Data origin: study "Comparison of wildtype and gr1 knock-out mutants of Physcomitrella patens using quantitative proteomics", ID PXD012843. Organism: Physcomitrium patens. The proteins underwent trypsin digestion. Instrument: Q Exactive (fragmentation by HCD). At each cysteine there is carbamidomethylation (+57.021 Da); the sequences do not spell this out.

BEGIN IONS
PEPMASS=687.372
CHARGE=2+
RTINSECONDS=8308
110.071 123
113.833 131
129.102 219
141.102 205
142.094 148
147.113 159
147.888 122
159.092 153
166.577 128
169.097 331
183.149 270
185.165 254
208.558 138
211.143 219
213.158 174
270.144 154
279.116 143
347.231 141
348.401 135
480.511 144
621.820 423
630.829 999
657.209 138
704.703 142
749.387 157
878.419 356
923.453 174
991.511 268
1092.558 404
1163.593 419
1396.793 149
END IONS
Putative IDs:
1. IPATLECIESIK | 99%
Modified residues: only the fixed ones; Elemental formula: C60H104N14O20S; Calculated mass: 1372.7272 Da; Matched intensity: 66%; Bond coverage: 8 of 11; Protein: Uncharacterized protein (LOC112277892, A9T3H9); Location: 212-223; Taxon: Physcomitrium patens
Fragment matches: {"129.102": "y1-H2O", "141.102": "PA-CO internal", "147.113": "y1", "169.097": "PA internal", "183.149": "a2", "211.143": "b2", "270.144": "PAT internal", "347.231": "y3", "621.820": "y11-H2O^2+", "630.829": "y11^2+", "749.387": "y6", "878.419": "y7", "991.511": "y8", "1092.558": "y9", "1163.593": "y10"}